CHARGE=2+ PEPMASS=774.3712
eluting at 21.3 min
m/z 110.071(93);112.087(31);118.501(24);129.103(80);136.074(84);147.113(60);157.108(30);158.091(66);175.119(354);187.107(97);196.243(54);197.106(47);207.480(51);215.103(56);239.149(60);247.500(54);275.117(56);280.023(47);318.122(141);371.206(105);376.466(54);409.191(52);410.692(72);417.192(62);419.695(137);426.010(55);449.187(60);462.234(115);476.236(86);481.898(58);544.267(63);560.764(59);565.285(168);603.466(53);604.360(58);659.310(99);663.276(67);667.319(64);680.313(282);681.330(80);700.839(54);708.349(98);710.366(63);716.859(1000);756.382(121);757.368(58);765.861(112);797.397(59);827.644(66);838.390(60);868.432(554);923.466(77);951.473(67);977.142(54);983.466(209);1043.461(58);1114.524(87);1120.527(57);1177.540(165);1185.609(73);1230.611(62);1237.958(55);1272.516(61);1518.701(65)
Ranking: {"DVRGHDASIYVC(cam)R": "almost certain"}
Modifications: carbamidomethylation on C12
Elemental formula: C64H102N22O21S
Theoretical neutral mass: 1546.7311 Da
Precursor error: -2.1 ppm
Bond coverage: 11 of 12
Measured neutral mass: 1546.728 Da
Order not shown by the fragments: V11-C12
What each peak is: 110.071: imm H, 112.087: imm R-NH3, 136.074: imm Y, 157.108: y(1)-H2O, 158.091: y(1)-NH3, 175.119: y(1), 187.107: a(2), 215.103: b(2), 318.122: y(2)-NH3, 371.206: b(3), 410.692: b(8)-H2O++, 417.192: y(3)-NH3, 419.695: b(8)++, 476.236: b(9)++, 560.764: y(9)++, 565.285: b(5), 667.319: y(11)++, 680.313: b(6), 708.349: y(12)-NH3++, 710.366: y(5), 716.859: y(12)++, 765.861: p-NH3++, 797.397: y(6), 838.390: b(8), 868.432: y(7), 923.466: a(9), 951.473: b(9), 983.466: y(8), 1114.524: b(10), 1120.527: y(9), 1177.540: y(10)

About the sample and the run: Sample conditions: run type: standard. Fragment ions were generated by HCD. The sample consists of synthetic peptides.